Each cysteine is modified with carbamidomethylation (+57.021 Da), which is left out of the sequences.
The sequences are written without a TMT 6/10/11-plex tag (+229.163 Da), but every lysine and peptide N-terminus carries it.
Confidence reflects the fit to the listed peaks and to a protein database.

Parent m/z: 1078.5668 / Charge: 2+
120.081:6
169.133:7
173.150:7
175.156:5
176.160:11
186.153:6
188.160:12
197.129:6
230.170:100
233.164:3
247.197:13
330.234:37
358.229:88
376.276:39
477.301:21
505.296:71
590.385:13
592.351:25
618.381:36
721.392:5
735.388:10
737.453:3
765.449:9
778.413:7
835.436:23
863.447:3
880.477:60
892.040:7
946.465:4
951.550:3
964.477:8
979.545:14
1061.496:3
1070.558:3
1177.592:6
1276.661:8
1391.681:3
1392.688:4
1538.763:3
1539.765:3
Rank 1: QFIFDVVNEGGESEK
Confidence in the match: 99%
Other contenders: n/a
Elemental formula: C91[13C]8H152N20[15N]2O31 | Monoisotopic mass: 2155.1203 Da | Explained intensity: 87% | Organism: Mus musculus | Measured neutral mass: 2155.119 Da | Residues the ladder does not order: V7-N8, S13-E14
Fragment matches: y1 = 376.276; y3 = 592.351; y4 = 721.392; y5 = 778.413; y6 = 835.436; y7 = 964.477; y9 = 1177.592; y10 = 1276.661; y11 = 1391.681; y12 = 1538.763; b1 = 358.229; b2 = 505.296; b3 = 618.381; b4 = 765.449; b5 = 880.477; b6 = 979.545; y7-18 = 946.465; y8-17 = 1061.496; b5-17 = 863.447; a1 = 330.234; a2 = 477.301; a3 = 590.385; a4 = 737.453; a6 = 951.550; immonium F = 120.081; tag ion = 230.170; y11+i = 1392.688; y12+i = 1539.765

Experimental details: organism=Mus musculus. The digesting enzyme was trypsin. The measurements used Q Exactive as the mass spectrometer and HCD for fragmentation.